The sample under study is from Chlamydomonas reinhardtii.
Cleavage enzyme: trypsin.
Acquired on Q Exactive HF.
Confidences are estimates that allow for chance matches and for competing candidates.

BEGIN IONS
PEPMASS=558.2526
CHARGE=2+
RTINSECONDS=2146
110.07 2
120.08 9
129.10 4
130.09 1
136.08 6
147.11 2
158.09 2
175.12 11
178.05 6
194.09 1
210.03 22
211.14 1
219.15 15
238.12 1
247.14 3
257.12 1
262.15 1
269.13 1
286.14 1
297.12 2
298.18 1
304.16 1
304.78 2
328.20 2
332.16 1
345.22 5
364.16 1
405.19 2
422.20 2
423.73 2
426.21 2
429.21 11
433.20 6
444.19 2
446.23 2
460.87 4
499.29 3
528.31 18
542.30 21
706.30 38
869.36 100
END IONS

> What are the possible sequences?
FVYGTDEER
Confidence: very high, 99%
Close rivals: -

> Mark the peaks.
175.12 y1 +R, 304.16 y2 +E, 433.20 y3 +E, 706.30 y6 +GTD, 869.36 y7 +Y, 247.14 b2 +FV, 158.09 y1-NH3, 219.15 a2, 120.08 immonium F, 136.08 immonium Y

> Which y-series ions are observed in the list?
y1, y2, y3, y6 and y7.